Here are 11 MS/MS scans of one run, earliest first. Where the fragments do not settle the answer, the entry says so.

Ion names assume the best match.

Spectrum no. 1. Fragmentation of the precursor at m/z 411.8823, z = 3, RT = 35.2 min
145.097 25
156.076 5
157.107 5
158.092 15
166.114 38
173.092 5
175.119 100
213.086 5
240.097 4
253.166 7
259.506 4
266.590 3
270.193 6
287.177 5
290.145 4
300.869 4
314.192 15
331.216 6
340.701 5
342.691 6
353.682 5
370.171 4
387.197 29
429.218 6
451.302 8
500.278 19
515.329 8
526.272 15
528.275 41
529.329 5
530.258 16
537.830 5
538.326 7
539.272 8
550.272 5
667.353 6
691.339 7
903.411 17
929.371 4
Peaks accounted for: 175.119 [y1], 331.216 [y2], 166.114 [y2 2+], 539.272 [y8 2+], 270.193 [b2], 903.411 [b7], 530.258 [b8 2+], 157.107 [y1-H2O], 158.092 [y1-NH3], 314.192 [y2-NH3], 429.218 [y3-NH3], 253.166 [b2-NH3]
Likeliest peptide: RIIEEM[Oxidation]DRR, 90%
Formula: C49H88N18O17S; Calculated monoisotopic mass: 1232.6296 Da; Explained intensity: 50%; Source protein: Glutamate receptor 3 (GRIA3, P42263); Position in protein: 204-212; Taxon: Homo sapiens

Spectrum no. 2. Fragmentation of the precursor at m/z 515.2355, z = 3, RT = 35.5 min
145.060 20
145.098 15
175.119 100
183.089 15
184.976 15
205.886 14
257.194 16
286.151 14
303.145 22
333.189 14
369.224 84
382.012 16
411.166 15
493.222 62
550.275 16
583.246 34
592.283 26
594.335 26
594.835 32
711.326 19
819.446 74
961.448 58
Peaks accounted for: 175.119 [y1], 333.189 [y3], 493.222 [y4], 592.283 [y5], 961.448 [y10], 583.246 [b6], 145.098 [a2], 145.060 [int. SG]
Likeliest peptide: TASGHEPGGSAVC[Carbamidomethyl]ASR, 90%
Formula: C60H98N22O24S; Calculated monoisotopic mass: 1542.6845 Da; Explained intensity: 47%; Source protein: Pleckstrin homology domain-containing family N member 1 (PLEKHN1, Q494U1); Position in protein: 212-227; Taxon: Homo sapiens

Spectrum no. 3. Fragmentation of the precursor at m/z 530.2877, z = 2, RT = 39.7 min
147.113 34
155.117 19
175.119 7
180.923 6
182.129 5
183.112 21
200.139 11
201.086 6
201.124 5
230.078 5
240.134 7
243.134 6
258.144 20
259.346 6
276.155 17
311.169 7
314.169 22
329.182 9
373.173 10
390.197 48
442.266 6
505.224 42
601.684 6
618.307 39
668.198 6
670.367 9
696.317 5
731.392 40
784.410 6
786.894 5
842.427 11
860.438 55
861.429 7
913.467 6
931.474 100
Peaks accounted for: 147.113 [y1], 276.155 [y2], 390.197 [y3], 505.224 [y4], 618.307 [y5], 731.392 [y6], 860.438 [y7], 931.474 [y8], 200.139 [b2], 329.182 [b3], 442.266 [b4], 913.467 [b8], 258.144 [y2-H2O], 373.173 [y3-NH3], 842.427 [y7-H2O], 182.129 [b2-H2O], 183.112 [b2-NH3], 311.169 [b3-H2O], 201.086 [int. AE], 230.078 [int. DN], 243.134 [int. EL], 314.169 [int. AEL]
Likeliest peptide: KAELLDNEK, 90%
Formula: C45H78N12O17; Calculated monoisotopic mass: 1058.5608 Da; Explained intensity: 85%

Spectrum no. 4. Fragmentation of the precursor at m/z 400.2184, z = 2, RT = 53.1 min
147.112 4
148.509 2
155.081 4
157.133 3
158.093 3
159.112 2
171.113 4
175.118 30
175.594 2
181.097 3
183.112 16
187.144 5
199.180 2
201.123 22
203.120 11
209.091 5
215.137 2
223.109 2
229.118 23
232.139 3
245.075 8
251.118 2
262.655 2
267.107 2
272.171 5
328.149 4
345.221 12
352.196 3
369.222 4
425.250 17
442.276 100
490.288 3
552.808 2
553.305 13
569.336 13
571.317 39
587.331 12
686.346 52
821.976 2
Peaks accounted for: 175.118 [y1], 345.221 [y3], 442.276 [y4], 571.317 [y5], 686.346 [y6], 229.118 [b2], 158.093 [y1-NH3], 425.250 [y4-NH3], 553.305 [y5-H2O], 201.123 [a2], 155.081 [int. PG], 171.113 [int. GL], 245.075 [int. DE]
Likeliest peptide: IDEPGLR, 80%; alternatively LDEPLGR, 10%

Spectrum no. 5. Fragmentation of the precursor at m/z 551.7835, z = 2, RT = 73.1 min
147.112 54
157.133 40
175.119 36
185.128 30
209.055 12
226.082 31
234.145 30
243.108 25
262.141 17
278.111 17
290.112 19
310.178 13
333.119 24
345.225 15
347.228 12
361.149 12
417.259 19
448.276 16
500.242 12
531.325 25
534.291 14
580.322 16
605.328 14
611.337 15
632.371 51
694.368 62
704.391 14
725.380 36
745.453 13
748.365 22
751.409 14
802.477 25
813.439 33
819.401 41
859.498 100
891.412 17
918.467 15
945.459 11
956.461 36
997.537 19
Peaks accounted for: 147.112 [y1], 262.141 [y2], 417.259 [b3], 580.322 [b4], 694.368 [b5], 956.461 [b7]
Likeliest peptide: RLFYNFDK, 99%
Formula: C53H75N13O13; Calculated monoisotopic mass: 1101.5607 Da; Explained intensity: 20%; Source protein: DNA mismatch repair protein Msh6 (MSH6, P52701); Position in protein: 1035-1042; Taxon: Homo sapiens

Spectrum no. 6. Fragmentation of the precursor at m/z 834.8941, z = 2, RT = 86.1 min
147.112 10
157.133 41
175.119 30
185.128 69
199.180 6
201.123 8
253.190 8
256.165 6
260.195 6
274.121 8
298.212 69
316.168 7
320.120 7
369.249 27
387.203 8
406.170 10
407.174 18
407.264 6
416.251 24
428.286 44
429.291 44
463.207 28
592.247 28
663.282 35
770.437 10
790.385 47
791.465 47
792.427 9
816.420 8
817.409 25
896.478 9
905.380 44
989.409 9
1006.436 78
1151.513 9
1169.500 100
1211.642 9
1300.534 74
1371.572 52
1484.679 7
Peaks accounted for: 175.119 [y1], 463.207 [y3], 592.247 [y4], 663.282 [y5], 905.380 [y7], 1006.436 [y8], 1169.500 [y9], 1300.534 [y10], 1371.572 [y11], 1484.679 [y12], 185.128 [b2], 298.212 [b3], 369.249 [b4], 989.409 [y8-NH3], 157.133 [a2], 316.168 [int. LAM]
Likeliest peptide: ALLAMYTNQAEQC[Carbamidomethyl]R, 99%
Formula: C69H113N21O23S2; Calculated monoisotopic mass: 1667.7760 Da; Explained intensity: 64%; Source protein: Signal recognition particle subunit SRP72 (SRP72, O76094); Position in protein: 311-324; Taxon: Homo sapiens

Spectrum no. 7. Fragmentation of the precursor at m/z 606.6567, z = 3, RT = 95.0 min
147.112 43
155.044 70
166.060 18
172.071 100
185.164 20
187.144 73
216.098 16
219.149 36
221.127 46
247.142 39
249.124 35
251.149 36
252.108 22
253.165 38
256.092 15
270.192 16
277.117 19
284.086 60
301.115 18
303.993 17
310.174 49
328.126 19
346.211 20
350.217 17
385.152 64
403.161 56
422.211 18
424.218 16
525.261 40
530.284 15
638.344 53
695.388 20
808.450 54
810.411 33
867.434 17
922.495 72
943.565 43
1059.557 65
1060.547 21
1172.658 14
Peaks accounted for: 147.112 [y1], 310.174 [y2], 424.218 [y3], 525.261 [y4], 638.344 [y5], 808.450 [y7], 922.495 [y8], 1059.557 [y9], 530.284 [y9 2+], 1172.658 [y10], 172.071 [b2], 301.115 [b3], 155.044 [b2-NH3], 284.086 [b3-NH3], 216.098 [int. TN], 219.149 [int. FV-CO], 247.142 [int. FV], 249.124 [int. EF-CO], 251.149 [int. IH], 252.108 [int. HN], 277.117 [int. EF], 346.211 [int. FVV], 350.217 [int. VIH], 422.211 [int. IHNG]
Likeliest peptide: GNEFVVIHNGIITNYK, 99%
Formula: C83H128N22O24; Calculated monoisotopic mass: 1816.9472 Da; Explained intensity: 64%; Source protein: Glutamine--fructose-6-phosphate aminotransferase [isomerizing] 2 (GFPT2, O94808); Position in protein: 112-127; Taxon: Homo sapiens

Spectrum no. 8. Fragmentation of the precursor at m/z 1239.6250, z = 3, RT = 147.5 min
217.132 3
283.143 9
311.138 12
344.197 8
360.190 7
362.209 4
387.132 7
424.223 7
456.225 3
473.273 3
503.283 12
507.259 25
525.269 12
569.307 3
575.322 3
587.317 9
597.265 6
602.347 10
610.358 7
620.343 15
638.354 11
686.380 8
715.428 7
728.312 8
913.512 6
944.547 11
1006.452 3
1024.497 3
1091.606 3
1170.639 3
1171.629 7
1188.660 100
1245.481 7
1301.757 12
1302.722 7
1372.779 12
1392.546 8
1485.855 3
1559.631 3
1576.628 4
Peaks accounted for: 503.283 [y4], 602.347 [y5], 715.428 [y6], 944.547 [y9], 1091.606 [y10], 1188.660 [y11], 1301.757 [y12], 1372.779 [y13], 1485.855 [y14], 311.138 [b2], 424.223 [b3], 525.269 [b4], 638.354 [b5], 1170.639 [y11-H2O], 1171.629 [y11-NH3], 507.259 [b4-H2O], 620.343 [b5-H2O], 1006.452 [b8-H2O], 283.143 [a2], 610.358 [a5], 387.132 [int. PEC[Carbamidomethyl]], 587.317 [int. PFGTAL], 597.265 [int. PEC[Carbamidomethyl]PL], 728.312 [int. PEC[Carbamidomethyl]PLM]
Likeliest peptide: FYLTLPEC[Carbamidomethyl]PLMSDSNNFTTIAIPFGTALVNLEK, 90%
Formula: C170H262N38O51S2; Calculated monoisotopic mass: 3715.8518 Da; Explained intensity: 80%; Source protein: Probable E3 ubiquitin-protein ligase HERC4 (HERC4, Q5GLZ8); Position in protein: 506-538; Taxon: Homo sapiens

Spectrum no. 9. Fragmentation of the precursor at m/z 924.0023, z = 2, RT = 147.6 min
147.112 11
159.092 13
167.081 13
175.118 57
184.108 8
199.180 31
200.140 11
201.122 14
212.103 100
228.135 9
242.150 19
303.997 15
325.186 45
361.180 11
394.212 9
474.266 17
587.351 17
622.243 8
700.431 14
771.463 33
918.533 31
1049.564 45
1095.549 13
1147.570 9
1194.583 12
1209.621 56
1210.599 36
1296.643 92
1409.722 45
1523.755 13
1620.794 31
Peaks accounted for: 175.118 [y1], 361.180 [y3], 474.266 [y4], 587.351 [y5], 700.431 [y6], 771.463 [y7], 918.533 [y8], 1049.564 [y9], 1209.621 [y10], 1296.643 [y11], 1409.722 [y12], 1523.755 [y13], 1620.794 [y14], 1147.570 [b10], 199.180 [a2], 184.108 [int. PN-CO], 200.140 [int. NL-CO], 201.122 [int. LS], 212.103 [int. PN], 228.135 [int. NL], 325.186 [int. LPN]
Likeliest peptide: ILPNLSC[Carbamidomethyl]MFALLLADR, 99%
Formula: C83H139N21O22S2; Calculated monoisotopic mass: 1845.9845 Da; Explained intensity: 82%; Source protein: FIGNL1-interacting regulator of recombination and mitosis (FIRRM, Q9NSG2); Position in protein: 689-704; Taxon: Homo sapiens

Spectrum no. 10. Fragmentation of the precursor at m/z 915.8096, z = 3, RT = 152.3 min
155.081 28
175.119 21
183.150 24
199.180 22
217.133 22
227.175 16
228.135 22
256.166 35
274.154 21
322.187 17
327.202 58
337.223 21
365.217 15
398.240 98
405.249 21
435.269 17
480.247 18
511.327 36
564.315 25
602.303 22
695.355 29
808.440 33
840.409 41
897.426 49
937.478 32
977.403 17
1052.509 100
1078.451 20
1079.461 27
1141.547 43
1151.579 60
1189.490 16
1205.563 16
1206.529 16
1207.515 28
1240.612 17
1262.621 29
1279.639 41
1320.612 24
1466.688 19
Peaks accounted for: 175.119 [y1], 322.187 [y2], 435.269 [y3], 564.315 [y4], 695.355 [y5], 808.440 [y6], 937.478 [y7], 1052.509 [y8], 1151.579 [y9], 1279.639 [y10], 227.175 [b2], 1262.621 [y10-NH3], 199.180 [a2], 327.202 [int. VQV], 405.249 [int. LPPP]
Likeliest peptide: LLPPPIC[Carbamidomethyl]FQGPFVQVDELMEIFR, 99%
Formula: C129H197N29O33S2; Calculated monoisotopic mass: 2744.4070 Da; Explained intensity: 43%; Source protein: Cleavage stimulation factor subunit 3 (CSTF3, Q12996); Position in protein: 622-644; Taxon: Homo sapiens

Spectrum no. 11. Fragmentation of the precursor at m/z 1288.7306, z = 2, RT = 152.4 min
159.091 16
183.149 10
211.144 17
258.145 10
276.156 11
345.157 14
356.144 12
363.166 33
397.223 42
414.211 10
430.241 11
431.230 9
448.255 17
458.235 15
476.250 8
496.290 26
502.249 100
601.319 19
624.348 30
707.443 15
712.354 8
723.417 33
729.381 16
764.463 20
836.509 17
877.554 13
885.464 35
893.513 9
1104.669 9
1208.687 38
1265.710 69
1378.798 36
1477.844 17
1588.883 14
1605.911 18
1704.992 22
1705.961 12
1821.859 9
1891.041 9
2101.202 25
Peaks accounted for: 276.156 [y2], 502.249 [y4], 601.319 [y5], 729.381 [y6], 885.464 [y8], 1208.687 [y11], 1265.710 [y12], 1378.798 [y13], 1477.844 [y14], 1605.911 [y15], 1704.992 [y16], 1891.041 [y17], 2101.202 [y19], 363.166 [b4], 476.250 [b5], 258.145 [y2-H2O], 712.354 [y6-NH3], 624.348 [y12-H2O 2+], 1588.883 [y15-NH3], 345.157 [b4-H2O], 458.235 [b5-H2O], 448.255 [a5], 183.149 [int. IP-CO], 211.144 [int. IP], 356.144 [int. PEE], 397.223 [int. PLW], 414.211 [int. WVQ], 496.290 [int. PLWV], 723.417 [int. PLWVQV], 159.091 [W immonium]
Likeliest peptide: GTFGIPLWVQVLGPLIGVQVPEEK, 99%
Formula: C123H194N28O32; Calculated monoisotopic mass: 2575.4414 Da; Explained intensity: 86%; Source protein: Glutathione S-transferase theta-2B (GSTT2B, P0CG30); Position in protein: 108-131; Taxon: Homo sapiens

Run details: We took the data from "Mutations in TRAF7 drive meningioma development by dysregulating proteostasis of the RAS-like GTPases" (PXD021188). The sample was sourced from Homo sapiens. The study asks how loss of the E3 ubiquitin ligase TRAF7, mutated in meningioma, rewires the proteome of primary meningeal cells. These shotgun proteome runs likely compare TRAF7 knockdown (shTRAF7) with GFP control knockdown (shGFP), in triplicate. Experimental condition: material: primary meningeal cells; extract: tryptic digest, total proteome. Cleaved with trypsin. Data acquired on Q Exactive HF.